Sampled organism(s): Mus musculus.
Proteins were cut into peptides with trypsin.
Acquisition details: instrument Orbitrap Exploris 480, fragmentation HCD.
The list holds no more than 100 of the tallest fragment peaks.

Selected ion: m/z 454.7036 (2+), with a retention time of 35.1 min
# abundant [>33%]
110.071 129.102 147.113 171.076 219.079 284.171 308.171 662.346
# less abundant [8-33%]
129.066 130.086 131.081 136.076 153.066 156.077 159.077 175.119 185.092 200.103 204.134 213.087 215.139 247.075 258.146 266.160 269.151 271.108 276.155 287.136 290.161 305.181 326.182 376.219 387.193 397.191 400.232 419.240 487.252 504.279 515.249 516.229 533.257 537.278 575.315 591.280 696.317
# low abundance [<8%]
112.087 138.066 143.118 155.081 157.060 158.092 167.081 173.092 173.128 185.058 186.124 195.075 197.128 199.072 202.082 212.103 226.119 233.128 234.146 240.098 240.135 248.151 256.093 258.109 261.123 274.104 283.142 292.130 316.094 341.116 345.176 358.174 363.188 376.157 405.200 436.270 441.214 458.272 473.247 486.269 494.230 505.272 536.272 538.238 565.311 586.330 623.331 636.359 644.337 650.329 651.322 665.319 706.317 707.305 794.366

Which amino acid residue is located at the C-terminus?
Lysine, i.e. K.

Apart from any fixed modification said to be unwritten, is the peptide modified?
None.

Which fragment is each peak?
147.113: y1+ +K | 276.155: y2+ +E | 405.200: y3+ +E | 533.257: y4+ +Q | 696.317: y5+ +Y | 397.191: y6++ +P | 213.087: b2+ +DP | 129.102: y1-H2O+ | 130.086: y1-NH3+ | 258.146: y2-H2O+ | 387.193: y3-H2O+ | 515.249: y4-H2O+ | 516.229: y4-NH3+ | 195.075: b2-H2O+ | 185.092: a2+ | 136.076: Imm-Y

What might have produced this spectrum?
DPYQEEK [99%]
Probable second peptide in the scan: DMSAQATGK (2+), giving 204.134: y2+ | 247.075: b2+ | 305.181: y3+ | 376.219: y4+ | 504.279: y5+ | 575.315: y6+ | 662.346: y7+